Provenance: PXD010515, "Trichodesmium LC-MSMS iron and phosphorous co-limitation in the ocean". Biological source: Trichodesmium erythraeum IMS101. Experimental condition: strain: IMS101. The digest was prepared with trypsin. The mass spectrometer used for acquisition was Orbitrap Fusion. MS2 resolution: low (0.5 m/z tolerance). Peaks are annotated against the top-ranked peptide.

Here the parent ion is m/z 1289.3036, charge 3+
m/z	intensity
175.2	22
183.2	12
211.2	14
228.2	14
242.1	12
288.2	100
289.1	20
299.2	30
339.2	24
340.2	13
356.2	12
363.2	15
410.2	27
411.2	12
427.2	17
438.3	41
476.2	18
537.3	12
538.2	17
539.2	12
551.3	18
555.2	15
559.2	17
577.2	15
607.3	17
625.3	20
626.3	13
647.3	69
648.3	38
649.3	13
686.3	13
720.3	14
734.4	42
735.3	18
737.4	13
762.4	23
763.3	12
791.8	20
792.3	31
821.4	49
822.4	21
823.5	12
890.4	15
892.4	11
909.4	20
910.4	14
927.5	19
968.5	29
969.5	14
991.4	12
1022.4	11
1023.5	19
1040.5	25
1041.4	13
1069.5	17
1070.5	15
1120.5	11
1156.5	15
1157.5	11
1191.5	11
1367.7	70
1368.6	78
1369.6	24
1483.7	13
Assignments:
175.2	y1
242.1	b2
288.2	y2
339.2	b3-NH3
356.2	b3
410.2	b4-NH3
427.2	b4
537.3	b5-H2O
538.2	b5-NH3
555.2	b5
625.3	b6-NH3
647.3	y5
648.3	y5 iso1
734.4	y6
735.3	y6 iso1
737.4	b7-H2O
821.4	y7
822.4	y7 iso1
909.4	b9-H2O
927.5	b9
968.5	y8
969.5	y8 iso1
1022.4	b10-H2O
1023.5	b10-NH3
1040.5	b10
1041.4	b10 iso1
1069.5	y9
1070.5	y9 iso1
1120.5	b11-NH3
1156.5	y10
1157.5	y10 iso1
1367.7	y12
Interpretation: QLNAQSLGDIPLVQLYGNTTEGADPNSTFSSPFDIR
Reliability: 90%
Modified residues: none
Calculated mass: 3864.8806 Da
Precursor mass error: +2.2 ppm
Protein match: glycerophosphodiester phosphodiesterase (Tery_2777, Q110W5)
Protein's organism: Trichodesmium erythraeum
Order taken from the database: Q1-L2, S6-D9, P11-D24, P25-N26, P32-D34